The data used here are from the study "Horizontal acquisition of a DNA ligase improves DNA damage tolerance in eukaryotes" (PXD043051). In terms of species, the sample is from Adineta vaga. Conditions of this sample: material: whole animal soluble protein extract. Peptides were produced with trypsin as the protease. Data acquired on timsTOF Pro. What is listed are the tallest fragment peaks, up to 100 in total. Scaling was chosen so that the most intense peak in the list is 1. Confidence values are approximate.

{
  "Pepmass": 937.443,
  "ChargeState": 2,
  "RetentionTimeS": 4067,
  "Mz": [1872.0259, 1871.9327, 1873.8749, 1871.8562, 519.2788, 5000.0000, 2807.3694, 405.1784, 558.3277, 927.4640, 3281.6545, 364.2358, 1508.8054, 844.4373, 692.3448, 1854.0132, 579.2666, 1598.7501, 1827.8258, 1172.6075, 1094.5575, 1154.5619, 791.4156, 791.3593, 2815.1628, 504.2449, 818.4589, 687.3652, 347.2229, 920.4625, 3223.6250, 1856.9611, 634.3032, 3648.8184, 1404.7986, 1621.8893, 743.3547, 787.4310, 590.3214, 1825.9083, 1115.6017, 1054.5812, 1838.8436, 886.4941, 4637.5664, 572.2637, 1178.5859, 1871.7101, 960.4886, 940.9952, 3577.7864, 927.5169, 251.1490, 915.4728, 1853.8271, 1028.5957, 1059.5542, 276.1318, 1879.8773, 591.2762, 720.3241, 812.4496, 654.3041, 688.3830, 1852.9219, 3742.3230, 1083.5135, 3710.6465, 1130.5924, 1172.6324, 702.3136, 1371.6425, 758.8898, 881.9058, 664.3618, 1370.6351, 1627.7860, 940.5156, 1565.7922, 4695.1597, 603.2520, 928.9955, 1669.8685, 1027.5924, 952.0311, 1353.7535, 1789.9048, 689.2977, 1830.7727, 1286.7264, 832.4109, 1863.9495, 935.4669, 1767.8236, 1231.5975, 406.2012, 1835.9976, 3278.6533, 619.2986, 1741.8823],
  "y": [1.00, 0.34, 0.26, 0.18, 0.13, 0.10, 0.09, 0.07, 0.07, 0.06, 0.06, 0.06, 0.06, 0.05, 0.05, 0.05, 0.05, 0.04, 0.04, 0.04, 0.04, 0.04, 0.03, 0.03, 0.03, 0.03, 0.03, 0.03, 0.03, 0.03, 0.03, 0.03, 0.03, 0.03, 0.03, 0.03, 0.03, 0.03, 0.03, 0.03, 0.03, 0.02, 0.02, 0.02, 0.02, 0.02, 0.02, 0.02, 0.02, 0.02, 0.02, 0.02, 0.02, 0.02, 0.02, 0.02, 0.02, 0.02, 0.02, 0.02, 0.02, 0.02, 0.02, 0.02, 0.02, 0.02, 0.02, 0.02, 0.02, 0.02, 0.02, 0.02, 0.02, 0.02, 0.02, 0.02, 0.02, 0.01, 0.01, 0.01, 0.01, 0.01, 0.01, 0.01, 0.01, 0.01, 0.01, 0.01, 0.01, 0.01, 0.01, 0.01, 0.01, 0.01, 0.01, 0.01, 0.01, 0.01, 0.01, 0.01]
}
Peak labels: y5 = 579.2666 | y6 +L = 692.3448 | y7 +V = 791.4156 | y8 +E = 920.4625 | y9 +Y = 1083.5135 | y10 +A = 1154.5619 | y12 +SE = 1370.6351 | y14 +EV = 1598.7501 | b2 +FQ = 276.1318 | b3 +E = 405.1784 | b4 +V = 504.2449 | b5 +S = 591.2762 | b6 +E = 720.3241 | b7 +A = 791.3593 | b6-H2O = 702.3136 | precursor = 1873.8749 | y12 M+1 = 1371.6425
Peptide call: FQEVSEAYEVLSDETK, probability 0.90
Modified residues: none; Chemical formula: C82H124N18O32; Intensity explained: 17%; Backbone bonds with an ion: 10 of 15; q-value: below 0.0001; Residues the ladder does not order: F1-Q2, S12-K16
Likely interfering peptide: LYELAIGGTAVGTGINTPK/2 at m/z 938.02, with b3 = 406.2012 | b4 = 519.2788 | b5 = 590.3214 | y8 = 787.4310 | y12 = 1115.6017 | y13 = 1172.6324